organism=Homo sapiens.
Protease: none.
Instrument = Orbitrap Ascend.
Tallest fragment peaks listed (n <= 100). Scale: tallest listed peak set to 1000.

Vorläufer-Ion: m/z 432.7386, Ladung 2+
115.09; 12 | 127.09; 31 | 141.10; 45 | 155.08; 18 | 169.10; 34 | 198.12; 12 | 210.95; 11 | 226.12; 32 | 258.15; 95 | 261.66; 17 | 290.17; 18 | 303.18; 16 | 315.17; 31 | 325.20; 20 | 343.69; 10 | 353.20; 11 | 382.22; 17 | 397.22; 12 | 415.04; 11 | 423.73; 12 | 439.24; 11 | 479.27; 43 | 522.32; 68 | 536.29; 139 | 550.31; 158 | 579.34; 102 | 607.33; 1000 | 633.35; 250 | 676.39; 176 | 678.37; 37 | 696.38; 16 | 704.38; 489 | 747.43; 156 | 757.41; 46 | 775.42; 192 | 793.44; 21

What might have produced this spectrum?
APRGPAGPAA [99%]

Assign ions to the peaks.
258.15 is y3, 315.17 is y4, 696.38 is y8, 793.44 is y9, 397.22 is y9^2, 169.10 is b2, 325.20 is b3, 382.22 is b4, 479.27 is b5, 550.31 is b6, 607.33 is b7, 704.38 is b8, 775.42 is b9, 343.69 is b8-H2O^2, 757.41 is b9-H2O, 141.10 is a2, 522.32 is a6, 579.34 is a7, 676.39 is a8, 747.43 is a9, 423.73 is precursor-H2O^2, 127.09 is int. GP-CO, 155.08 is int. GP, 226.12 is int. GPA, 536.29 is int. PRGPAG

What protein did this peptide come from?
Trinucleotide repeat-containing gene 18 protein (TNRC18, O15417), residues 478 to 487.

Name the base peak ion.
m/z 607.33 corresponds to b7, i.e. the first 7 residues (APRGPAG), charge 1+.

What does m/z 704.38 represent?
The peak at m/z 704.38 comes from b8, that is, the first 8 residues (APRGPAGP), charge 1+.